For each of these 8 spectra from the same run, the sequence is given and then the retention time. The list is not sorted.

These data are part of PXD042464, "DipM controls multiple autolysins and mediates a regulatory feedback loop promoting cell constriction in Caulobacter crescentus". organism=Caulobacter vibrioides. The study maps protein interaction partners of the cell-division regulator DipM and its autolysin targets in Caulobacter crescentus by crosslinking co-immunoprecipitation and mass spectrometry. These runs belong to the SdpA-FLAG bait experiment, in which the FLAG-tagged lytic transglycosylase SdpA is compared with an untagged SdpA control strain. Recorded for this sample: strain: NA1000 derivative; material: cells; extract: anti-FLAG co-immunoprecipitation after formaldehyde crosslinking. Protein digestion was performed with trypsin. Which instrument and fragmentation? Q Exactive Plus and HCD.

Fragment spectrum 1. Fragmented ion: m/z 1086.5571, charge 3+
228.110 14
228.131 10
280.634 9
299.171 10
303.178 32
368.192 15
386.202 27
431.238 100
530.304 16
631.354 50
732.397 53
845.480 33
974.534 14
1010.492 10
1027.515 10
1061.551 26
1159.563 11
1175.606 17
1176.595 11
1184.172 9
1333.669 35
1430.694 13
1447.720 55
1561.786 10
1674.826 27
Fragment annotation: 303.178 (y(2) +QR); 431.238 (y(3) +Q); 530.304 (y(4) +V); 631.354 (y(5) +T); 732.397 (y(6) +T); 845.480 (y(7) +L); 974.534 (y(8) +E); 1061.551 (y(9) +S); 1175.606 (y(10) +N); 1333.669 (y(12) +GT); 1447.720 (y(13) +N); 1674.826 (y(15) +NL); 299.171 (b(3) +ALN); 386.202 (b(4) +S); 1027.515 (b(11)); 1430.694 (y(13)-NH3); 368.192 (b(4)-H2O); 1010.492 (b(11)-NH3)
Proposed sequence: ALNSINTNAGAMIALQNLNGTNSELTTVQQR (prob. 99%)
RT (min): 58.9

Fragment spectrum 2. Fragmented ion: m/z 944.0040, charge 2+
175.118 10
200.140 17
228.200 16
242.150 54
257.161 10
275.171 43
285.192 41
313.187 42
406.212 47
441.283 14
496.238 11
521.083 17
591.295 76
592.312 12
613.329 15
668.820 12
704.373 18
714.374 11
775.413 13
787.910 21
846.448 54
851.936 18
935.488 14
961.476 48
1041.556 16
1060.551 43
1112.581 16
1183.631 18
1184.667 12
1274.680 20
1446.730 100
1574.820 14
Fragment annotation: 275.171 (y(3) +GAK); 406.212 (y(4) +M); 591.295 (y(6) +GQ); 704.373 (y(7) +I); 775.413 (y(8) +A); 846.448 (y(9) +A); 961.476 (y(10) +D); 1060.551 (y(11) +V); 1274.680 (y(13) +TL); 1446.730 (y(15) +GD); 1574.820 (y(16) +K); 787.910 (y(16) 2+); 851.936 (y(18) 2+ +GA); 242.150 (b(3) +LAG); 313.187 (b(4) +A); 441.283 (b(5) +K); 613.329 (b(7) +GD); 714.374 (b(8) +T); 1041.556 (b(11) +LVD); 1112.581 (b(12) +A); 1183.631 (b(13) +A); 592.312 (b(13) 2+); 200.140 (y(2)-H2O); 257.161 (y(3)-H2O); 285.192 (a(4)); 935.488 (p-NH3 2+)
Proposed sequence: LAGAKGDTLVDAAIGQMGAK (prob. 99%)
RT (min): 42.8

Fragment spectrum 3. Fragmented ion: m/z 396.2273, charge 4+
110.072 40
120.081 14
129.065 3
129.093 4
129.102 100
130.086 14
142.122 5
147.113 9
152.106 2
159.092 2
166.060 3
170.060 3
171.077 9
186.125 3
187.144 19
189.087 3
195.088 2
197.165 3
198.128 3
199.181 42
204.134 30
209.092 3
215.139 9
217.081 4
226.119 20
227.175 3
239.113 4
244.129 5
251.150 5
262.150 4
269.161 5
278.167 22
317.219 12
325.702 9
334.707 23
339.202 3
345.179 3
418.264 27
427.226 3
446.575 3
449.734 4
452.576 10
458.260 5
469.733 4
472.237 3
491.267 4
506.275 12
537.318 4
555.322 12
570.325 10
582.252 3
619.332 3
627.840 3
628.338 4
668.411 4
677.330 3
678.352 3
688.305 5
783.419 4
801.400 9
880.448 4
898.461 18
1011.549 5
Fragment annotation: 147.113 (y(1) +K); 204.134 (y(2) +G); 317.219 (y(3) +L); 418.264 (y(4) +T); 555.322 (y(5) +H); 278.167 (y(5) 2+); 668.411 (y(6) +L); 334.707 (y(6) 2+); 898.461 (y(8) +DD); 449.734 (y(8) 2+); 1011.549 (y(9) +I); 506.275 (y(9) 2+); 570.325 (y(10) 2+ +K); 627.840 (y(11) 2+ +D); 678.352 (y(12) 2+ +T); 452.576 (y(12) 3+); 227.175 (b(2) +IL); 129.102 (y(1)-H2O); 130.086 (y(1)-NH3); 186.125 (y(2)-H2O); 537.318 (y(5)-H2O); 269.161 (y(5)-H2O 2+); 325.702 (y(6)-H2O 2+); 880.448 (y(8)-H2O); 619.332 (y(11)-NH3 2+); 199.181 (a(2)); 187.144 (LT-CO internal); 189.087 (TD-CO internal); 215.139 (LT internal); 217.081 (TD internal); 239.113 (HT internal); 244.129 (DK internal); 251.150 (LH internal); 345.179 (TDK internal); 458.260 (LTDK internal); 472.237 (DKID internal); 110.072 (immonium H); 628.338 (y(11) 2+ M+1)
Proposed sequence: ILTDKIDDLHTLGK (prob. 99%)
RT (min): 32.8

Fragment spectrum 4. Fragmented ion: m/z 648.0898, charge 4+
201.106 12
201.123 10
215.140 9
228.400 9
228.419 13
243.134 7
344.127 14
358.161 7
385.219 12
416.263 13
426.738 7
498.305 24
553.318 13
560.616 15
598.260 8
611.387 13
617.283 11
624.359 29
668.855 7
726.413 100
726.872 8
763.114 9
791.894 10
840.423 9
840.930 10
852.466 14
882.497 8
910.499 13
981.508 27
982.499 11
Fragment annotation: 416.263 (y(4)); 553.318 (y(5) +H); 624.359 (y(6) +A); 852.466 (y(8) +DI); 426.738 (y(8) 2+); 981.508 (y(9) +E); 668.855 (y(12) 2+ +IEI); 791.894 (y(14) 2+ +MD); 840.423 (y(15) 2+ +P); 560.616 (y(15) 3+); 385.219 (b(3) +RLD); 498.305 (b(4) +L); 611.387 (b(5) +L); 726.413 (b(6) +D); 910.499 (b(8) +PS); 882.497 (a(8)); 215.140 (IE-CO internal); 243.134 (IE internal); 344.127 (PMD internal); 358.161 (DIE internal); 840.930 (y(15) 2+ M+1)
Proposed sequence: RLDLLDPSPMDIEIEDIAHGLAR (prob. 99%)
RT (min): 73.2

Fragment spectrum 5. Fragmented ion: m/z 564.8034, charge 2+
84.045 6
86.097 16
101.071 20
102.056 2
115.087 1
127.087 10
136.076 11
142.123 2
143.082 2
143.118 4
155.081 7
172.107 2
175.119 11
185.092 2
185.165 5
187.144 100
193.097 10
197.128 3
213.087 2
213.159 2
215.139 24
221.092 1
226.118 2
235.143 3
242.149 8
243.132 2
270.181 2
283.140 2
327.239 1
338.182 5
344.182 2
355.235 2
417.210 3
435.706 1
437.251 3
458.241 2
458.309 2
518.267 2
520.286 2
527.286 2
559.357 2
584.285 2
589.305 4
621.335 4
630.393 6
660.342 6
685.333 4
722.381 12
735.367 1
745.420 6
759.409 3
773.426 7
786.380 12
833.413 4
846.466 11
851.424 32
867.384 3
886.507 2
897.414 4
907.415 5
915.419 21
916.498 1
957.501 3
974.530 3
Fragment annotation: 175.119 (y(1) +R); 458.309 (y(4) +GLI); 559.357 (y(5) +T); 630.393 (y(6) +A); 745.420 (y(7) +D); 846.466 (y(8) +T); 974.530 (y(9) +Q); 155.081 (b(2) +GP); 283.140 (b(3) +Q); 957.501 (y(9)-NH3); 527.286 (y(10)-H2O 2+); 127.087 (a(2)); 84.045 (immonium Q-NH3); 86.097 (immonium L/I); 101.071 (immonium Q)
Proposed sequence: GPQTDATGLIR (prob. 99%)
Likely co-fragmented peptide: AAVILAAGQGTR [z=2] - 143.082 (b(2)); 242.149 (b(3)); 355.235 (b(4)); 518.267 (y(5)); 589.305 (y(6)); 660.342 (y(7)); 773.426 (y(8)); 886.507 (y(9))
RT (min): 24.2

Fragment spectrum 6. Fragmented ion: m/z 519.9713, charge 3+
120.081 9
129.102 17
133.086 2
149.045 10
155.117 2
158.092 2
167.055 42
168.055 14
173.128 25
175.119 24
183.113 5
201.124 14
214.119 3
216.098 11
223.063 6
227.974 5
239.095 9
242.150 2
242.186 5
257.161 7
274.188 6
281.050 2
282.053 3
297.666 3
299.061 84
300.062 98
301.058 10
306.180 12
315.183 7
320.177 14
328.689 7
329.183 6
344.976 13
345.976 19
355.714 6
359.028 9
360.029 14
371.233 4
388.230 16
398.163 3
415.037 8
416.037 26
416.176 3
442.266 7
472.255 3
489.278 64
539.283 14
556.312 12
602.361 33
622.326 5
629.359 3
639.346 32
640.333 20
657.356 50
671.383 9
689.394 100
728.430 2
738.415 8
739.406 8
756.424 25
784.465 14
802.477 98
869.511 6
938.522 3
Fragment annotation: 175.119 (y(1) +R); 274.188 (y(2) +V); 388.230 (y(3) +N); 489.278 (y(4) +T); 602.361 (y(5) +L); 689.394 (y(6) +S); 802.477 (y(7) +L); 242.186 (b(2) +KL); 442.266 (b(4) +EA); 556.312 (b(5) +N); 657.356 (b(6) +T); 329.183 (b(6) 2+); 756.424 (b(7) +V); 869.511 (b(8) +L); 158.092 (y(1)-NH3); 257.161 (y(2)-NH3); 472.255 (y(4)-NH3); 671.383 (y(6)-H2O); 784.465 (y(7)-H2O); 539.283 (b(5)-NH3); 639.346 (b(6)-H2O); 640.333 (b(6)-NH3); 320.177 (b(6)-H2O 2+); 738.415 (b(7)-H2O); 938.522 (b(9)-H2O); 629.359 (a(6)); 728.430 (a(7)); 173.128 (TV-CO internal); 183.113 (TV-H2O internal); 201.124 (TV internal); 214.119 (NV internal); 216.098 (NT internal); 416.176 (EANT internal)
Proposed sequence: KLEANTVLSLTNVR (prob. 99%)
RT (min): 40.9

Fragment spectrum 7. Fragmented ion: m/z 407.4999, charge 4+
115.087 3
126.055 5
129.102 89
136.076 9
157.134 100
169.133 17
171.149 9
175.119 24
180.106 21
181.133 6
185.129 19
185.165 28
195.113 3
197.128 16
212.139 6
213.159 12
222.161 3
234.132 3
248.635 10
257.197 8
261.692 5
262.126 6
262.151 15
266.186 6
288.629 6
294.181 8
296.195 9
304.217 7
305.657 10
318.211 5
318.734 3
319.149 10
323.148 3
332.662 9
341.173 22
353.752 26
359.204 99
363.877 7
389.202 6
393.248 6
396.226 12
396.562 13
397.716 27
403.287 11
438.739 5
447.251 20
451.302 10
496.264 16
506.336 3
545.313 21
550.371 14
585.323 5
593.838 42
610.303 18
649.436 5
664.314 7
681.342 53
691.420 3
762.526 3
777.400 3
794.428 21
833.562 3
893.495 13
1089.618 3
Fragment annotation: 175.119 (y(1) +R); 262.151 (y(2) +S); 359.204 (y(3) +P); 180.106 (y(3) 2+); 496.264 (y(4) +H); 248.635 (y(4) 2+); 610.303 (y(5) +N); 305.657 (y(5) 2+); 681.342 (y(6) +A); 341.173 (y(6) 2+); 794.428 (y(7) +I); 397.716 (y(7) 2+); 893.495 (y(8) +V); 447.251 (y(8) 2+); 1089.618 (y(10) +PV); 545.313 (y(10) 2+); 363.877 (y(10) 3+); 593.838 (y(11) 2+ +P); 396.226 (y(11) 3+); 185.129 (b(2) +AL); 318.211 (b(6) 2+); 833.562 (b(8) +VV); 664.314 (y(6)-NH3); 332.662 (y(6)-NH3 2+); 777.400 (y(7)-NH3); 389.202 (y(7)-NH3 2+); 438.739 (y(8)-NH3 2+); 585.323 (y(11)-NH3 2+); 296.195 (b(3)-NH3); 157.134 (a(2)); 169.133 (PV-CO internal); 185.165 (VI-CO internal); 195.113 (PP internal); 197.128 (PV internal); 213.159 (VI internal); 257.197 (KK internal); 294.181 (PPV internal); 323.148 (ANH internal); 393.248 (PPVV internal); 451.302 (KKPP internal); 506.336 (PPVVI internal); 396.562 (y(11) 3+ M+1)
Proposed sequence: ALKKPPVVIANHPSR (prob. 99%)
RT (min): 14.8

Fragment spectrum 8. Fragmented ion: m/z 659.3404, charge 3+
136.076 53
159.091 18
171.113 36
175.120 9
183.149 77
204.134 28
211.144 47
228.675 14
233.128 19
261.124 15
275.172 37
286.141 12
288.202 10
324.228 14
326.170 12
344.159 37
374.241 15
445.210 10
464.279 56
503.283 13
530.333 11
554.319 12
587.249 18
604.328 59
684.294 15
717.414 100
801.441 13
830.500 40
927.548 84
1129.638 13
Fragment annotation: 204.134 (y(2) +GK); 275.172 (y(3) +A); 374.241 (y(4) +V); 503.283 (y(5) +E); 604.328 (y(6) +T); 717.414 (y(7) +I); 830.500 (y(8) +I); 927.548 (y(9) +P); 464.279 (y(9) 2+); 1129.638 (y(11) +TT); 171.113 (b(2) +LG); 286.141 (b(3) +D); 587.249 (b(5) +WD); 684.294 (b(6) +P); 183.149 (PI-CO internal); 211.144 (PI internal); 233.128 (PY-CO internal); 261.124 (PY internal); 324.228 (PII internal); 554.319 (PIITE internal); 136.076 (immonium Y); 159.091 (immonium W)
Proposed sequence: LGDWDPYTTPIITEVAGK (prob. 99%)
RT (min): 62.9